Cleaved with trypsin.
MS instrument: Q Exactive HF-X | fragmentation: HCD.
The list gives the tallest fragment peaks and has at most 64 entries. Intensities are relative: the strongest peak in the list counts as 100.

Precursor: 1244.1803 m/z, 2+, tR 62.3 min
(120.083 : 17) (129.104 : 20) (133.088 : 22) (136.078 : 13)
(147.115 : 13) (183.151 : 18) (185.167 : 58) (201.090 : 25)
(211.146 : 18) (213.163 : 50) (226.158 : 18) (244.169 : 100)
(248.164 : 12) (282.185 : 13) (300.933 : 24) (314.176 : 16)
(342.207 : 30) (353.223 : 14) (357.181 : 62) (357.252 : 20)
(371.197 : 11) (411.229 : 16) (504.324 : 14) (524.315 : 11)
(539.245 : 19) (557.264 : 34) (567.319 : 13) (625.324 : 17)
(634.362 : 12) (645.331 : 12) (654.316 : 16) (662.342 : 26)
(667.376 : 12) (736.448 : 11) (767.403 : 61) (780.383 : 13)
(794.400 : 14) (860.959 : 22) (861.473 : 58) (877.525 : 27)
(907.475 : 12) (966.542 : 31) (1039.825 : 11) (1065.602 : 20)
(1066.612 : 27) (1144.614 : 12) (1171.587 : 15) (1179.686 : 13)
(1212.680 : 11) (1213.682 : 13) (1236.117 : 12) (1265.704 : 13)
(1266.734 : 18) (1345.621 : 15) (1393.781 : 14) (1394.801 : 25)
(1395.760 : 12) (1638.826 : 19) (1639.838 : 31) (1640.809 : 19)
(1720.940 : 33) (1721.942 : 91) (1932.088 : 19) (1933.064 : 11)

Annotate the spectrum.
| m/z | ion |
|---|---|
| 147.12 | y1+ +K |
| 244.17 | y2+ +P |
| 357.25 | y3+ +I |
| 504.32 | y4+ +F |
| 877.53 | y7+ +PLY |
| 1065.60 | y9+ +ST |
| 1393.78 | y13+ |
| 1720.94 | y16+ +PTE |
| 860.96 | y16++ |
| 201.09 | b2+ +AE |
| 314.18 | b3+ +I |
| 371.20 | b4+ +G |
| 557.26 | b6+ +AD |
| 654.32 | b7+ +P |
| 767.40 | b8+ +L |
| 129.10 | y1-H2O+ |
| 226.16 | y2-H2O+ |
| 539.25 | b6-H2O+ |
| 357.18 | int. IGAD |
| 120.08 | imm F |
| 136.08 | imm Y |

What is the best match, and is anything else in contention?
AEIGADPLPTEGASISTPLYFIPK
Assignment confidence: strong

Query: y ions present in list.
y1, y2, y3, y4, y7, y9, y13 and y16.

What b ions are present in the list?
b2, b3, b4, b6, b7 and b8.

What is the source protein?
DUF6287 domain-containing protein (KII88_07260, A0AB35G0L5, Leuconostoc gelidum), residues 137 to 160.